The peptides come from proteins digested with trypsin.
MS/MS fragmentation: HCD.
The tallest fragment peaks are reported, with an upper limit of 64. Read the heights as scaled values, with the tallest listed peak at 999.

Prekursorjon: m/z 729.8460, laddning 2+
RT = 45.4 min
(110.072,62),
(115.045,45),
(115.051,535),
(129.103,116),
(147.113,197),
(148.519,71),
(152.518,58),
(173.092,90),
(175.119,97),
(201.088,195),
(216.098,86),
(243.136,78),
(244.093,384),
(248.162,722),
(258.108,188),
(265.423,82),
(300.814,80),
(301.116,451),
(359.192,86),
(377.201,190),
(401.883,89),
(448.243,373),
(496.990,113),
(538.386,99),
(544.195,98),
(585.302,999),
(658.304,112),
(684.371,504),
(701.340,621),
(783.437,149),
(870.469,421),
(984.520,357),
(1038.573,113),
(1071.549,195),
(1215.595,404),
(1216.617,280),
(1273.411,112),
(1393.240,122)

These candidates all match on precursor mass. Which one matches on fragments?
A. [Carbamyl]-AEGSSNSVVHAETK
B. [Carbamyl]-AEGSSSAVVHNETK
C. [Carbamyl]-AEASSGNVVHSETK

A fits best. Matches among the b and y ions: 14 for A, 9 for B and 6 for C.

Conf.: very strong, 99%
Labelled peaks: y5 = 585.30, y2 = 248.16, b1 = 115.05, y6 = 684.37, b3 = 301.12, y8 = 870.47, y12 = 1215.60, b2 = 244.09, y4 = 448.24, y9 = 984.52, y1 = 147.11, int. AE = 201.09, y10 = 1071.55, y3 = 377.20, y7 = 783.44, y1-H2O = 129.10, int. AE-CO = 173.09, a2 = 216.10, y3-H2O = 359.19, immonium H = 110.07